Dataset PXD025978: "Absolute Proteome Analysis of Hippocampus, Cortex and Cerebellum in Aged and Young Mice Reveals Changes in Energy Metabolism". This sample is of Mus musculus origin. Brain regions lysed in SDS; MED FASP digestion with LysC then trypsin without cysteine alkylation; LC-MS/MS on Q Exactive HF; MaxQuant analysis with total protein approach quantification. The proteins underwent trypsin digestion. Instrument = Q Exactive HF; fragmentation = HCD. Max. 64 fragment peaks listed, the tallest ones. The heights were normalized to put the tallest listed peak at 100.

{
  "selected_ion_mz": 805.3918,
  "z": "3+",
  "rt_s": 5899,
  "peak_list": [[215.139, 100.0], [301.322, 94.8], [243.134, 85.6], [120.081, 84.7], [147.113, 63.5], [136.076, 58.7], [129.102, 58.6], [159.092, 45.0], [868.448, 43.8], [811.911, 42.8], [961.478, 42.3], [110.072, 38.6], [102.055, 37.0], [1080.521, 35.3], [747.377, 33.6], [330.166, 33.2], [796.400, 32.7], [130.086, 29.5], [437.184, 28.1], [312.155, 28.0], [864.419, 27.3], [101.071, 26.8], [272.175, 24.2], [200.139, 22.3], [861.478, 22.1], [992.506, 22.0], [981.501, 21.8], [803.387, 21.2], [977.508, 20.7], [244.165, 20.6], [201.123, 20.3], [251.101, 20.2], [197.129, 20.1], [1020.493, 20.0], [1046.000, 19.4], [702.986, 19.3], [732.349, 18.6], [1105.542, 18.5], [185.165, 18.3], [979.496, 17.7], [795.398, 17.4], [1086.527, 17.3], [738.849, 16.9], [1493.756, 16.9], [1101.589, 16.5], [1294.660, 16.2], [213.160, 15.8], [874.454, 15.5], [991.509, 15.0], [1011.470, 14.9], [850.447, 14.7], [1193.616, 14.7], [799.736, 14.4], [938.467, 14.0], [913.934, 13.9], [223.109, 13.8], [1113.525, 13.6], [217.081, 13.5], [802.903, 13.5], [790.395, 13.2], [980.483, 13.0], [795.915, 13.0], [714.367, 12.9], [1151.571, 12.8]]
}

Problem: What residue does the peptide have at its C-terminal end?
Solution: Lysine [K].

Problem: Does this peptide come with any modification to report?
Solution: None.

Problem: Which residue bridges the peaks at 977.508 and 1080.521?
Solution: Delta = 103.013; match: cysteine (C) (residue mass 103.009).

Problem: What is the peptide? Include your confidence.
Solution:
1. LESYWIEAQTLCHTVNEHLK, probability 90%

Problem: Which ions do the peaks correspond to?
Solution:
101.071: imm(Q)
102.055: imm(E)
110.072: imm(H)
129.102: y1-H2O
130.086: y1-NH3
136.076: imm(Y)
147.113: y1
159.092: imm(W)
201.123: internal TV
215.139: a2
217.081: internal ES
223.109: internal SY-CO
243.134: b2
251.101: internal SY
312.155: b3-H2O
330.166: b3
437.184: internal SYW
747.377: y13++
799.736: parent-NH3+++
802.903: y14-H2O++
803.387: y14-NH3++
811.911: y14++
868.448: y15++
961.478: y16++
977.508: y8
1080.521: y9
1086.527: y18++
1193.616: y10
1294.660: y11
1493.756: y13

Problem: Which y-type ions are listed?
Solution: y1, y8, y9, y10, y11, y13, y14, y15, y16 and y18.

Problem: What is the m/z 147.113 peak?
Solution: m/z 147.113, ion y1, the last residue (K), charge 1+.

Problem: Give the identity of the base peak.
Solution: m/z 215.139 = a2; the first 2 residues (LE), charge 1+, minus CO.